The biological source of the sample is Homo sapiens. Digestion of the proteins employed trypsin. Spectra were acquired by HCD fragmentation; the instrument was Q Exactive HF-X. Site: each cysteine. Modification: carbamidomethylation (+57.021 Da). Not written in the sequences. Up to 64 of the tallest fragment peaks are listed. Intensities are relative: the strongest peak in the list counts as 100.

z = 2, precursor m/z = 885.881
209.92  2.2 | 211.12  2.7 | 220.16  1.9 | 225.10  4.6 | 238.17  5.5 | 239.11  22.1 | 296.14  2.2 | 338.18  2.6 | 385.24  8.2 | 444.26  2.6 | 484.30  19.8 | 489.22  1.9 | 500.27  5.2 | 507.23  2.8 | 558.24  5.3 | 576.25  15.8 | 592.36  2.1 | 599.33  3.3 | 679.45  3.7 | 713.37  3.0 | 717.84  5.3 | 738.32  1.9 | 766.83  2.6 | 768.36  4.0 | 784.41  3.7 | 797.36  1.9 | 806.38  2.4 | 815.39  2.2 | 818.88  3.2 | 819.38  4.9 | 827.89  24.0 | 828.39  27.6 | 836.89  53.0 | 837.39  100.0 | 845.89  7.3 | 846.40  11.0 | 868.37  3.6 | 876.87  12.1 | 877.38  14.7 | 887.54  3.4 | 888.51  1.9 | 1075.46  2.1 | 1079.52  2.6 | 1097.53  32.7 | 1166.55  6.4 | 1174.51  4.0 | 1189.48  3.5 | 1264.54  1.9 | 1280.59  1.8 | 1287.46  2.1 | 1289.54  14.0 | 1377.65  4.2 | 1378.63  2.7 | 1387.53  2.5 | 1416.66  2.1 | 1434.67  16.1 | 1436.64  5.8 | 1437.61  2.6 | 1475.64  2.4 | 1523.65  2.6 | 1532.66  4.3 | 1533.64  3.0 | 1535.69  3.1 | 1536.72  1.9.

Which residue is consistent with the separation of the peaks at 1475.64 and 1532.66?
Between the peaks lies a gap of 57.02, matching glycine (G), for which the residue mass is 57.02.

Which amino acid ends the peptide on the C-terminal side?
R, that is, arginine.

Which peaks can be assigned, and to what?
y4 = 484.30, y5 +D = 599.33, y6 +N = 713.37, y7 +A = 784.41, y10 +PDT = 1097.53, y11 +S(+79.97) = 1264.54, y13 +PN = 1475.64, y13^2+ = 738.32, y14 +G = 1532.66, y14^2+ = 766.83, b2 +HT = 239.11, b3 +G = 296.14, b5 +PN = 507.23, b12 = 1287.46, y10-H2O = 1079.52, y11-H3PO4 = 1166.55, y12-H3PO4 = 1280.59, y13-H3PO4 = 1377.65, y14-H3PO4 = 1434.67, y14-H3PO4^2+ = 717.84, y15-H3PO4^2+ = 768.36, b5-H2O = 489.22, b6-H3PO4 = 576.25, b12-H3PO4 = 1189.48, a2 = 211.12, precursor-H3PO4^2+ = 836.89, precursor-H2O^2+ = 876.87, precursor-NH3^2+ = 877.38, precursor-H3PO4^2+ isotope = 837.39

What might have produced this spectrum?
HTGPNS(+79.97)PDTANDGFVR(+6.02)
ID confidence: 99%

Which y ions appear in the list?
y4, y5, y6, y7, y10, y11, y13 and y14.